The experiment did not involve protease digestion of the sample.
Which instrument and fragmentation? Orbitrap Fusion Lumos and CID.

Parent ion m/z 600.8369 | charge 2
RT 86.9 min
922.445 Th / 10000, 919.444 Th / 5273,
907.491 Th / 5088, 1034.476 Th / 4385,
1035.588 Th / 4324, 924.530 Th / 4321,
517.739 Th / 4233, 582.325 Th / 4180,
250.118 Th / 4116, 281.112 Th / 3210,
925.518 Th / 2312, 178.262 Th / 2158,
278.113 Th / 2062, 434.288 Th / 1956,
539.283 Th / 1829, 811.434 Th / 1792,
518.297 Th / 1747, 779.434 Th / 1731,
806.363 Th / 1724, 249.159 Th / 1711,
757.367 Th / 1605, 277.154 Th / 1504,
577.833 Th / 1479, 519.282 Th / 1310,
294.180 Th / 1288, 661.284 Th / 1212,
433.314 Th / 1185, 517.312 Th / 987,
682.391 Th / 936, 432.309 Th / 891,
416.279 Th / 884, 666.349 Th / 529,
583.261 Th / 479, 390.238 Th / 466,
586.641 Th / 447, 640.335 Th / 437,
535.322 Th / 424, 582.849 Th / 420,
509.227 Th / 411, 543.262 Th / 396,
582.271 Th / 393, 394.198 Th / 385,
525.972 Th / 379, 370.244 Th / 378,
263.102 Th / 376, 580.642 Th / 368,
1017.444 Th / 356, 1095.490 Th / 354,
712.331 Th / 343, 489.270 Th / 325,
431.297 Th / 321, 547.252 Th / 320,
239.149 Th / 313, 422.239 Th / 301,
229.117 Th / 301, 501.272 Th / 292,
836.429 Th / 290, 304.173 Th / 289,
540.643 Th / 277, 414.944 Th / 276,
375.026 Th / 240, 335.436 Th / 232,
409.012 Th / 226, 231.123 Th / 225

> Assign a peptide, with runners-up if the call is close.
* LYLEFLQKF	very strong

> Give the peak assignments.
907.491,b(7)
1035.588,b(8)
811.434,y(6)
518.297,b(8)^2+
779.434,b(6)
249.159,a(2)
277.154,b(2)
519.282,b(4)
294.180,y(2)
517.312,y(4)-H2O
682.391,y(5)
666.349,b(5)
390.238,b(3)
535.322,y(4)
370.244,int LQK
422.239,y(3)
501.272,b(4)-H2O
Likely also present: NYPHFFLDF/2 at m/z 600.28, with b(2) 278.113, y(2) 281.112, y(3) 394.198, b(6) 806.363, b(7) 919.444, y(7) 922.445, b(8) 1034.476